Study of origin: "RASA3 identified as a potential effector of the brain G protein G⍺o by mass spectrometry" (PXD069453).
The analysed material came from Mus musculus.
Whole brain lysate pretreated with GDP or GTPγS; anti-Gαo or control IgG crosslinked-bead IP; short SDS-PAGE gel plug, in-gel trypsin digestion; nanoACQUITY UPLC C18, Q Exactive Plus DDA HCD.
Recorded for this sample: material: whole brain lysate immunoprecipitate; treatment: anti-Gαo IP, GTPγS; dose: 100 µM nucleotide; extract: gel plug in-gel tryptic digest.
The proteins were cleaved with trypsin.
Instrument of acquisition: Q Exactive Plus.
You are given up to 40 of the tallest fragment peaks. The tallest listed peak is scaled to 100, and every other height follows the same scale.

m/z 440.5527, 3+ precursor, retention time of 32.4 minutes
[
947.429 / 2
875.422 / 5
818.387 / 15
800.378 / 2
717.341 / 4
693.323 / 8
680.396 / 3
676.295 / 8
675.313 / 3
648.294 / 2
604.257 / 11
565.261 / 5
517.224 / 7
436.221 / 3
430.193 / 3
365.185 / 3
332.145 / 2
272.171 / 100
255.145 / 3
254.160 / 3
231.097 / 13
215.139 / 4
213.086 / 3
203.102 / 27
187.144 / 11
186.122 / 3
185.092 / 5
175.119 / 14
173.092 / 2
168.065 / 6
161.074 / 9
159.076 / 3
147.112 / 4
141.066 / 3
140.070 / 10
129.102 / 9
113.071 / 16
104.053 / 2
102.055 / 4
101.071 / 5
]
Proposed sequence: TETLSSGKEDPR
Estimated confidence: very likely
Mods: none; Elemental formula: C53H90N16O23; Calculated mass: 1318.6365 Da; Mass error: -0.2 ppm; Source protein: G protein-regulated inducer of neurite outgrowth 1 (Gprin1, Q3UNH4); Observed mass: 1318.636 Da
What each peak is:
| m/z | ion |
|---|---|
| 175.119 | y1 |
| 272.171 | y2 |
| 875.422 | y8 |
| 231.097 | b2 |
| 332.145 | b3 |
| 254.160 | y2-H2O |
| 255.145 | y2-NH3 |
| 213.086 | b2-H2O |
| 203.102 | a2 |
| 186.122 | int GK |
| 187.144 | int TL-CO |
| 215.139 | int TL |
| 430.193 | int GKED |
| 102.055 | imm. E |